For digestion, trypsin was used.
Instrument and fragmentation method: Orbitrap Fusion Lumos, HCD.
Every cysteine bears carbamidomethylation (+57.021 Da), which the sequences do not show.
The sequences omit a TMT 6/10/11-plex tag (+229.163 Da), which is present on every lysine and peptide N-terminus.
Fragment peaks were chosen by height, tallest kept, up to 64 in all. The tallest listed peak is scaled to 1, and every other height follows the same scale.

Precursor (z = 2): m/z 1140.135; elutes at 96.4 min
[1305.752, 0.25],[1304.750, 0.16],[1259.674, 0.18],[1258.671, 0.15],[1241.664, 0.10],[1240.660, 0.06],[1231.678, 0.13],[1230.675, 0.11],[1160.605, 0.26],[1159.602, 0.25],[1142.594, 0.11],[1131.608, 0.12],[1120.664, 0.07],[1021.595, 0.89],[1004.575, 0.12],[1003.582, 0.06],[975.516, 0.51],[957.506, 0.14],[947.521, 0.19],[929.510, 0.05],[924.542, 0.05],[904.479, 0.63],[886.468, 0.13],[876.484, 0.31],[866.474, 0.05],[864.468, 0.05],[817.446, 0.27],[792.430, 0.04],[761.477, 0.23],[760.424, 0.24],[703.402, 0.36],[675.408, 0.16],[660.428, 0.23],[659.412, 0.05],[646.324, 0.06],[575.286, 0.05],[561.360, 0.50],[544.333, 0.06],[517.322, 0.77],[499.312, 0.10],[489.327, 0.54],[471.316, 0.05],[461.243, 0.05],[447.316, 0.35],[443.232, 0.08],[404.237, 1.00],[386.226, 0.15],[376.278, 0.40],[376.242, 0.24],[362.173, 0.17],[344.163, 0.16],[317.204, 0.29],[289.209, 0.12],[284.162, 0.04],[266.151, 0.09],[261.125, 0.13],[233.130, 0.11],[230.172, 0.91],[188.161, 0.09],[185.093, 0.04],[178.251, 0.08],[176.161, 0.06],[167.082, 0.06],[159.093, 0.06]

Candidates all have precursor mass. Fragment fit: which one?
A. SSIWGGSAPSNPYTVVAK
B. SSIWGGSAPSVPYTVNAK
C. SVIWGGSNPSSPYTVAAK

B
Match counts for b and y ions: 13 for A, 19 for B and 3 for C.

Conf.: 99%
Fragment matches: {"b2": 404.237, "cleaved tag": 230.172, "y7": 1021.595, "b3": 517.322, "b7": 904.479, "a3": 489.327, "b8": 975.516, "y3": 561.360, "y1": 376.278, "b4": 703.402, "y2": 447.316, "a7": 876.484, "b1": 317.204, "b6": 817.446, "b10 13C": 1160.605, "b10": 1159.602, "y10 13C": 1305.752, "a2": 376.242, "b5": 760.424, "y4": 660.428, "y5": 761.477, "a8": 947.521, "b11 13C": 1259.674, "internal PYT": 362.173, "internal PYT-H2O": 344.163, "y10": 1304.750, "a4": 675.408, "b2-H2O": 386.226, "b11": 1258.671, "b8-H2O": 957.506, "b7-H2O": 886.468, "internal PY": 261.125, "a11 13C": 1231.678, "a1": 289.209, "a10": 1131.608, "y7-NH3": 1004.575, "internal PY-CO": 233.130, "a11": 1230.675, "b3-H2O": 499.312, "internal PSV-H2O": 266.151, "y8": 1120.664, "internal PS-H2O": 167.082, "internal PYTVNA": 646.324, "y7-H2O": 1003.582, "W immonium": 159.093, "y3-NH3": 544.333, "b11-H2O": 1240.660, "y6": 924.542, "y16-H2O++": 929.510, "internal VPYT": 461.243, "internal PYTVN": 575.286, "internal PS": 185.093, "internal PSV": 284.162}